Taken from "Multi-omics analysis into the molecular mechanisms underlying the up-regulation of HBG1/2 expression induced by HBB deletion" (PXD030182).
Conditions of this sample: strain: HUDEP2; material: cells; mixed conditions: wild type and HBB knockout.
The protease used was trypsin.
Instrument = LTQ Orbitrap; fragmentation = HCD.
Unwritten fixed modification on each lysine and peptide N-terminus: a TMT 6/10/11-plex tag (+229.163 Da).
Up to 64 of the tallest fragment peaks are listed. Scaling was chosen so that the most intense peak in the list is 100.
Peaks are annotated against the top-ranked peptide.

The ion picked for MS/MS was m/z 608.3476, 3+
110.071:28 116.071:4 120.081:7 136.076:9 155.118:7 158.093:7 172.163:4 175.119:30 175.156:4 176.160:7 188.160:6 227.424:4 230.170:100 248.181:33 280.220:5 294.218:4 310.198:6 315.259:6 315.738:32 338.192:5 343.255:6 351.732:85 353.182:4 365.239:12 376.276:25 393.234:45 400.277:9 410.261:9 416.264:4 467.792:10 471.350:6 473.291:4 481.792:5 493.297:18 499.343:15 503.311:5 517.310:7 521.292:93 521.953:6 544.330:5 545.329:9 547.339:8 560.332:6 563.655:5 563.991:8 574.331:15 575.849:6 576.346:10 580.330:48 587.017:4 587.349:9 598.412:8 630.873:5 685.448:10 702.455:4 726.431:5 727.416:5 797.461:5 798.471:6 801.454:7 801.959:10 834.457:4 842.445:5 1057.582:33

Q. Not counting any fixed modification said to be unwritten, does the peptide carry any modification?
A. Yes, list oxidation on M8.

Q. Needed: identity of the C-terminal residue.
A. The residue is arginine (R).

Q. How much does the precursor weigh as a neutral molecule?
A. That works out to 1822.021 Da: (m/z − 1.00728) × 3.

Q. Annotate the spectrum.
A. [(230.170, "tag ion"), (351.732, "b2++"), (1057.582, "y9-CH4SO"), (175.119, "y1"), (574.331, "b6++"), (136.076, "Y immonium"), (587.349, "p-CH4SO+++ 13C"), (517.310, "b5++"), (158.093, "y1-NH3"), (726.431, "y6-CH4SO"), (481.792, "b4++"), (797.461, "y7-CH4SO"), (630.873, "b7++"), (587.017, "p-CH4SO+++"), (416.264, "y3"), (702.455, "b2"), (294.218, "b1++")]

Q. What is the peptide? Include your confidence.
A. KDPYANLM(ox)LQR (confidence 99%)

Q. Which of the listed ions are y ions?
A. y1 and y3.